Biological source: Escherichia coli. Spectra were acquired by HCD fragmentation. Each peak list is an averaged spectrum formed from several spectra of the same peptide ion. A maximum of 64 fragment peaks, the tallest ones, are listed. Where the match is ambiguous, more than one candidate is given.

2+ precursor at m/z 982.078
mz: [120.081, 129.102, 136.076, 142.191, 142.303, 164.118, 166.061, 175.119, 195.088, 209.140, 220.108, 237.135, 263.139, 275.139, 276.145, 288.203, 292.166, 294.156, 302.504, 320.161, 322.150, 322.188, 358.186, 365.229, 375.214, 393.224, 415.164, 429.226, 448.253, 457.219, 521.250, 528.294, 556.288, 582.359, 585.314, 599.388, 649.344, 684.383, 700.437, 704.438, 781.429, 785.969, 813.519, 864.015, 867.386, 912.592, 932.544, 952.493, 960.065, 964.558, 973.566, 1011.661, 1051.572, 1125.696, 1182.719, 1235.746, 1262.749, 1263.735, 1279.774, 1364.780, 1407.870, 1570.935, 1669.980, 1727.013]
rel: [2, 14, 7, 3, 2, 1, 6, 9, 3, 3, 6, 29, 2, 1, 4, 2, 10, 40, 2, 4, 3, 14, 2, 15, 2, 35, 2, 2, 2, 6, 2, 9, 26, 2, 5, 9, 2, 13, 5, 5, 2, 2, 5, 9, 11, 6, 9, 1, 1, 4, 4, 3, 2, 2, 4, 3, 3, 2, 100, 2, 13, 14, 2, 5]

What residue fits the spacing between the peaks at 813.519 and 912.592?
The spacing of 99.073 matches valine (V), whose residue mass is 99.068.

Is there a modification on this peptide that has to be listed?
Negative.

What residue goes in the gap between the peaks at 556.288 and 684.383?
Difference 128.095, in line with lysine (K) (residue mass 128.095).

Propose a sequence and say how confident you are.
1) VHGVYKPGNVVLTPTILR 99%

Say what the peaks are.
1279.774 y12
294.156 b3
393.224 b4
237.135 b2
556.288 b5
365.229 a4
1570.935 y14
1407.870 y13
684.383 b6
292.166 internal YK
864.015 y16^2
528.294 a5
175.119 y1
599.388 y5
932.544 y17^2
136.076 imm Y
912.592 y8
457.219 internal HGVY
700.437 y6
1727.013 y16
813.519 y7
704.438 y13^2
1182.719 y11
276.145 b3-18
973.566 precursor-17^2
320.161 internal GVY
209.140 a2
1011.661 y9
195.088 internal HG
1262.749 y12-17
1263.735 y12-17 M+1
785.969 y14^2
1364.780 b13
1125.696 y10
1051.572 b10
288.203 y2
263.139 internal VY
375.214 b4-18
582.359 y5-17
781.429 b7
448.253 internal GVYK
952.493 b9

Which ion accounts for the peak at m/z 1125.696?
The peak at m/z 1125.696 belongs to y10, i.e. the last 10 residues (NVVLTPTILR), charge 1+.

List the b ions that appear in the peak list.
b2, b3, b4, b5, b6, b7, b9, b10 and b13.

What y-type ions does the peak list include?
y1, y2, y5, y6, y7, y8, y9, y10, y11, y12, y13, y14, y16 and y17.

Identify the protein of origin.
Fructose-bisphosphate aldolase class 2 (fbaA, P0AB71), residues 226 to 243.